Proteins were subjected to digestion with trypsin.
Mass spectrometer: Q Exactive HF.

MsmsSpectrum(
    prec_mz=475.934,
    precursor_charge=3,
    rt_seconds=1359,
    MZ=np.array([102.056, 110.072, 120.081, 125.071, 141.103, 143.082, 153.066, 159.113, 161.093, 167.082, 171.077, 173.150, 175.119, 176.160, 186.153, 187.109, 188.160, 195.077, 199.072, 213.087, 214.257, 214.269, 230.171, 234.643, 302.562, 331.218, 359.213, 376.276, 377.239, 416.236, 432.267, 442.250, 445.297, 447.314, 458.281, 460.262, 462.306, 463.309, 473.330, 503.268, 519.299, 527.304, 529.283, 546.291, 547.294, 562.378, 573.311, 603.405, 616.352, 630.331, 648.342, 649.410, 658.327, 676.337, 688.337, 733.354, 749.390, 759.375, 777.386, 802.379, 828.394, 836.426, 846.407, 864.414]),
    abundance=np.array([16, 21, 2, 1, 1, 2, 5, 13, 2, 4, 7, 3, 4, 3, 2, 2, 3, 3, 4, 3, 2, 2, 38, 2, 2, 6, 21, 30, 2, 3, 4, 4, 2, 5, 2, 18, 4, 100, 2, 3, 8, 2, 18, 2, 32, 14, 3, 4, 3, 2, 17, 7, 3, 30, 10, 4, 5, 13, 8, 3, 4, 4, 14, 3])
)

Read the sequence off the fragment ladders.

For precursor m/z 475.934 and charge 3+: neutral mass 1424.780 Da.

y series (read from the C-terminus; start 19.018, water plus a proton):
y1 376.276: +357.258 = K(+229.16)
y2 463.309: +87.033 = S
y3 562.378: +99.069 = V
y4 649.410: +87.032 = S
MH+ - last y ion: 776.38 = an unread stretch

From a start of one proton (1.007), the b ions read from the N-terminal end:
b1 359.213: +358.206 = E with the terminal +229.16
b2 460.262: +101.049 = T
b3 547.294: +87.032 = S
b4 676.337: +129.043 = E
b5 777.386: +101.049 = T
b6 864.414: +87.028 = S
From the final b ion to the whole peptide (MH+ minus water): 543.36 = an unread stretch

With a calculated mass of 1424.776 Da, [TMT6plex]-ETSETSVSK[TMT6plex] is the matched peptide.

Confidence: 99%
What each peak is: 102.056 [immonium E], 159.113 [int SV-CO], 187.109 [int SV], 230.171 [intact tag], 331.218 [a1], 359.213 [b1], 376.276 [y1], 432.267 [a2], 442.250 [b2-H2O], 445.297 [y2-H2O], 460.262 [b2], 463.309 [y2], 519.299 [a3], 529.283 [b3-H2O], 547.294 [b3], 562.378 [y3], 648.342 [a4], 649.410 [y4], 658.327 [b4-H2O], 676.337 [b4], 749.390 [a5], 759.375 [b5-H2O], 777.386 [b5], 836.426 [a6], 846.407 [b6-H2O], 864.414 [b6]